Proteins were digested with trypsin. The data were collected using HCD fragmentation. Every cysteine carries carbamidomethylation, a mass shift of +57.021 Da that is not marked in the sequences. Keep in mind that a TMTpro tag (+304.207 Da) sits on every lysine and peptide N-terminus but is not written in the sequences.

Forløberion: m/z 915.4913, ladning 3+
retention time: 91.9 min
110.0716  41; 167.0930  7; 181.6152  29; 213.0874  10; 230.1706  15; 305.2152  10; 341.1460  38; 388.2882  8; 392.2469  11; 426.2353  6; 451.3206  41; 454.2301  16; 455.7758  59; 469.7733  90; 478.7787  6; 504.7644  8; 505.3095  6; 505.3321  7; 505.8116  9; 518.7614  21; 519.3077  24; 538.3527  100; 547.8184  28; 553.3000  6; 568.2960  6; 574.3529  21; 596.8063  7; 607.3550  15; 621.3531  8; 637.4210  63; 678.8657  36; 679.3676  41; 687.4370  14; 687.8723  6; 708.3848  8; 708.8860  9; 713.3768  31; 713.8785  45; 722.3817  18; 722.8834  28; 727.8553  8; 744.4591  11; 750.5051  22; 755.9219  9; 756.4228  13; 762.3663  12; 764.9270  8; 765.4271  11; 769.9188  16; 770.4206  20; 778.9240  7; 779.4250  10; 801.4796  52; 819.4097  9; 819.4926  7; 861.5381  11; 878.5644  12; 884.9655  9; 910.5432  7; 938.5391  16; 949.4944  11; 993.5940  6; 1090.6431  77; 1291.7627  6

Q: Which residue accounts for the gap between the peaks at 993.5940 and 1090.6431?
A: The residue matching the gap of 97.0491 is proline (P), residue mass 97.0528.

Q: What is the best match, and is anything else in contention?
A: SLS(ph)LGGHVGFDSLPDQLVSK (98%)

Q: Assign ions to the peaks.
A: 538.35 (y2+), 469.77 (b7-H3PO4++), 1090.64 (y7+), 637.42 (y3+), 801.48 (b6-H3PO4+), 110.07 (imm. H), 679.37 (b11-H3PO4++ iso1), 451.32 (y1+), 341.15 (internal-PDQ), 678.87 (b11-H3PO4++), 547.82 (b9-H3PO4++), 722.88 (b12-H3PO4++ iso1), 519.31 (b8-H3PO4++), 750.51 (y4+), 574.35 (b3-H3PO4+), 518.76 (b7++), 722.38 (b12-H3PO4++), 454.23 (internal-LPDQ), 938.54 (b7-H3PO4+), 687.44 (b4-H3PO4+), 762.37 (b12-H2O++), 878.56 (y5+), 861.54 (y5-NH3+), 392.25 (b1+), 744.46 (b5-H3PO4+), 779.43 (b13-H3PO4++ iso1), 213.09 (internal-PD), 305.22 (intact tag), 884.97 (b15-H3PO4++), 621.35 (b10-H3PO4++), 727.86 (b11++), 505.33 (b2+), 778.92 (b13-H3PO4++), 596.81 (b9++), 553.30 (internal-PDQLV), 568.30 (b8++), 993.59 (y6+)